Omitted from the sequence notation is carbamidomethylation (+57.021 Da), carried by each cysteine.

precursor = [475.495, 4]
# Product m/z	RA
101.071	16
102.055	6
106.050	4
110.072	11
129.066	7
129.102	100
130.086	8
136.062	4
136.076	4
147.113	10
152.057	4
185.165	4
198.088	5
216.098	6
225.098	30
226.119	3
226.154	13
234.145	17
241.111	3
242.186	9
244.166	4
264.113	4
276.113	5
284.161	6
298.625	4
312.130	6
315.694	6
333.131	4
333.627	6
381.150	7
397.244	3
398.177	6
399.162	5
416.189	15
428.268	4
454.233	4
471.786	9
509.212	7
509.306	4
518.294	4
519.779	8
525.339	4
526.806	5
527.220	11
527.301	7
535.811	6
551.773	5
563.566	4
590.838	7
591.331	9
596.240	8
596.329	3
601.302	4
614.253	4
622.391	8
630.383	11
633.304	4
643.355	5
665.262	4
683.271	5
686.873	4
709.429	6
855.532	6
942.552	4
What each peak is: 106.050 [y1 +S]; 234.145 [y2 +K]; 630.383 [y6]; 315.694 [y6^2+]; 855.532 [y8 +PK]; 428.268 [y8^2+]; 942.552 [y9 +S]; 471.786 [y9^2+]; 535.811 [y10^2+ +Q]; 643.355 [y12^2+ +SQ]; 686.873 [y13^2+ +S]; 225.098 [b2 +SH]; 312.130 [b3 +S]; 399.162 [b4 +S]; 527.220 [b5 +Q]; 264.113 [b5^2+]; 614.253 [b6 +S]; 526.806 [y10-H2O^2+]; 527.301 [y10-NH3^2+]; 590.838 [y11-H2O^2+]; 591.331 [y11-NH3^2+]; 381.150 [b4-H2O]; 509.212 [b5-H2O]; 596.240 [b6-H2O]; 298.625 [b6-H2O^2+]; 683.271 [b7-H2O]; 284.161 [internal PSV]; 397.244 [internal PSVI]; 509.306 [internal PKPSV]; 525.339 [internal PSVIK]; 622.391 [internal PKPSVI]; 101.071 [imm Q]; 110.072 [imm H]
ID: SHSSQSSQQSPKPSVIKS
P(correct): 99%
Lower-ranked matches: -
Mods: none
Formula: C78H131N25O30
Intensity explained: 47%
Bonds covered: 11 of 17
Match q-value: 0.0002
Protein's organism: Homo sapiens
Precursor neutral mass: 1897.951 Da
Cleavage: one end was not made by the enzyme

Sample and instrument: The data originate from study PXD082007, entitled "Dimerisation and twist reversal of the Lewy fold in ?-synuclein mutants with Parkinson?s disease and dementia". The sample was sourced from Homo sapiens. Sample details: material: brain; extract: sarkosyl-insoluble fraction; method: label-free LC-MS/MS, Q Exactive Plus. The protease used was trypsin. Fragmentation used: HCD.